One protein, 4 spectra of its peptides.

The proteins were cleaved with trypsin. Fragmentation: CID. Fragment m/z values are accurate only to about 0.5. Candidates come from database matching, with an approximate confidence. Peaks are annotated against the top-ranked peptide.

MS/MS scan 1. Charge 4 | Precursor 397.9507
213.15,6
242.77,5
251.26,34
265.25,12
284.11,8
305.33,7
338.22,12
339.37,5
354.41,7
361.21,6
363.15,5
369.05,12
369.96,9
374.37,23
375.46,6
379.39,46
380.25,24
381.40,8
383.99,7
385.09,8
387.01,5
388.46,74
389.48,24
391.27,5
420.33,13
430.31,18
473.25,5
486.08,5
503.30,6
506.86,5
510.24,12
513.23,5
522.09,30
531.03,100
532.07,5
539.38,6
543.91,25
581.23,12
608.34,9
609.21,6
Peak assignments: y3 at 374.37, y4 at 503.30, y8 2+ at 473.25, y9 2+ at 531.03, b4 at 430.31, b5 2+ at 265.25, b10 2+ at 543.91, b11 2+ at 608.34, y3 isotope at 375.46
Match: AKDDVDKAQDELNK (very strong)

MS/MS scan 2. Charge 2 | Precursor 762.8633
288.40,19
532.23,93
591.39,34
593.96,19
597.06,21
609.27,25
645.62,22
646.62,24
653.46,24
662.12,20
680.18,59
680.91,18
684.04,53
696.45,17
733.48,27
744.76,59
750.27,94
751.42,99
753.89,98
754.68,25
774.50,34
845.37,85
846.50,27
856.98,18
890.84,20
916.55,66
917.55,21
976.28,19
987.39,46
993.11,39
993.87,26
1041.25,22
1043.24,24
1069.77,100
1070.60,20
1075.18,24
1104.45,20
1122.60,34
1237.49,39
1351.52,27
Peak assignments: y2 at 288.40, y4 at 532.23, y5 at 645.62, y6 at 774.50, y7 at 845.37, y8 at 916.55, y9 at 987.39, y12 2+ at 684.04, b6 at 609.27, b7 at 680.18, b8 at 751.42, b11 at 1122.60, b12 at 1237.49, b7-H2O at 662.12, b8-H2O at 733.48, b11-H2O at 1104.45, precursor-H2O 2+ at 753.89, y7 isotope at 846.50, y8 isotope at 917.55
Match: SAYDTAAAELEDLR (very strong)

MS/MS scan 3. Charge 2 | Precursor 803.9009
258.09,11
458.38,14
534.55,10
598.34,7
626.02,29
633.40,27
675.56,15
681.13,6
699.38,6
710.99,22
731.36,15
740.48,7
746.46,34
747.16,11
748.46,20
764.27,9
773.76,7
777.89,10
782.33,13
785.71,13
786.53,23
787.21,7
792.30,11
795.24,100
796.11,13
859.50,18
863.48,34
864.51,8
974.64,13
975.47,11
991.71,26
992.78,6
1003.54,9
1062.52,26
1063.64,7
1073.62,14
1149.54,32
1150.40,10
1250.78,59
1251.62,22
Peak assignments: y5 at 534.55, y6 at 633.40, y7 at 748.46, y8 at 863.48, y9 at 991.71, y10 at 1062.52, y11 at 1149.54, y12 at 1250.78, y12 2+ at 626.02, y13 2+ at 675.56, y14 2+ at 710.99, y15 2+ at 746.46, b3 at 258.09, b5 at 458.38, b9 at 859.50, b11 at 1073.62, b7-H2O at 598.34, b10 or y9-NH3 at 974.64, precursor-H2O 2+ at 795.24, y8 isotope at 864.51, y9 isotope at 992.78, y10 isotope at 1063.64, y11 isotope at 1150.40, y12 isotope at 1251.62
Match: DAAVTSAKDDVTNATK (very strong)

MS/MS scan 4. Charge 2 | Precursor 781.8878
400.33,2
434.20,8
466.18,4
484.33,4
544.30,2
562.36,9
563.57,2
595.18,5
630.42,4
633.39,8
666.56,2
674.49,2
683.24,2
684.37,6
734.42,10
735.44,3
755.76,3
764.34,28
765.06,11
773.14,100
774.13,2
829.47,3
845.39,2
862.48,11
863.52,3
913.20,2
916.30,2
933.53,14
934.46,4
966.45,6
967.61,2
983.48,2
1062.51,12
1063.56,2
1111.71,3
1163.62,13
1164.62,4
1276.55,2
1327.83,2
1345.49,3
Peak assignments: y4 at 434.20, y5 at 562.36, y6 at 633.39, y7 at 734.42, y8 at 862.48, y9 at 933.53, y10 at 1062.51, y11 at 1163.62, y12 at 1276.55, y13 2+ at 674.49, b4 at 400.33, b6 at 630.42, b8 at 829.47, y5-H2O at 544.30, y8-NH3 at 845.39, b5-NH3 at 484.33, b7-NH3 at 684.37, b10-H2O at 983.48, b11-H2O at 1111.71, precursor-H2O 2+ at 773.14, y7 isotope at 735.44, y8 isotope at 863.52, y9 isotope at 934.46, y10 isotope at 1063.56, y11 isotope at 1164.62
Match: QSALTEAQTAQSEAK (very strong)

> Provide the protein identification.
Multidrug resistance efflux pump (SAMN02745229_00977, A0A1M5WAN8, Butyrivibrio fibrisolvens).

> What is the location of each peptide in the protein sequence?
AKDDVDKAQDELNK (275-288), DAAVTSAKDDVTNATK (311-326), SAYDTAAAELEDLR (400-413), QSALTEAQTAQSEAK (519-533).

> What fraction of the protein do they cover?
59 of 823 residues covered (7%).